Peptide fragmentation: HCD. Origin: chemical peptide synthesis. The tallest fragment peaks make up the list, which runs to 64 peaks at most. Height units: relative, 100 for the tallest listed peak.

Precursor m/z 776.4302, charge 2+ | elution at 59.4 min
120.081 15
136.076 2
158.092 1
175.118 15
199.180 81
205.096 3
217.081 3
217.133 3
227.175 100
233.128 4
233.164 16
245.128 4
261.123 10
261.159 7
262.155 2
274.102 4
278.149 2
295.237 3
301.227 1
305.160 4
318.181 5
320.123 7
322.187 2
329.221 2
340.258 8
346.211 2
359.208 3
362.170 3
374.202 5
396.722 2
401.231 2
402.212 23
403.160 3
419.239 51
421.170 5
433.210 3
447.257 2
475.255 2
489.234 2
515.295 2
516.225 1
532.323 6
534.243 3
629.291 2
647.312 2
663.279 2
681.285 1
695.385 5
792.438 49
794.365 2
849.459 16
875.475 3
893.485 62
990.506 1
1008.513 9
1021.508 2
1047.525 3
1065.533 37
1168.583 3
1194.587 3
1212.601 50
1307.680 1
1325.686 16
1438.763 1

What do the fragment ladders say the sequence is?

Neutral mass 1550.846 Da (precursor m/z 776.4302, 2+).

y series read C-terminus first; origin at water plus a proton (19.018):
y1 175.118: +156.100 = R
y2 322.187: +147.069 = F
y3 419.239: +97.052 = P
y4 532.323: +113.084 = L/I
y5 695.385: +163.062 = Y
y6 792.438: +97.053 = P
y7 893.485: +101.047 = T
y8 1008.513: +115.028 = D
y9 1065.533: +57.020 = G
y10 1212.601: +147.068 = F
y11 1325.686: +113.085 = L/I
y12 1438.763: +113.077 = L/I
Last y ion to whole peptide (MH+): 113.09 = L/I

Reading from the N-terminal end, the b series starts at a proton (1.007):
b2 227.175: +226.168 = a gap consistent with L/I + L/I
b3 340.258: +113.083 = L/I

The matching sequence is ILIFGDTPYIPFR, which has a calculated mass of 1550.850 Da. Caveat: nothing in these steps tells L from I.

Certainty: 99%
What each peak is: 120.08 F immonium, 136.08 Y immonium, 158.09 y1-17, 175.12 y1, 199.18 a2, 205.10 internal FG, 217.08 internal DT, 217.13 internal PF-28, 227.18 b2, 233.13 internal PY-28, 233.16 internal IF-28, 245.13 internal PF, 261.12 internal PY, 261.16 internal IF, 274.10 internal GDT, 305.16 y2-17, 318.18 internal IFG, 320.12 internal FGD, 322.19 y2, 340.26 b3, 362.17 internal TPY, 396.72 y6^2, 401.23 y3-18, 402.21 y3-17, 419.24 y3, 421.17 internal FGDT, 433.21 internal IFGD, 475.26 internal TPYI, 515.30 y4-17, 532.32 y4, 695.39 y5, 792.44 y6, 875.48 y7-18, 893.49 y7, 990.51 y8-18, 1008.51 y8, 1047.53 y9-18, 1065.53 y9, 1194.59 y10-18, 1212.60 y10, 1307.68 y11-18, 1325.69 y11, 1438.76 y12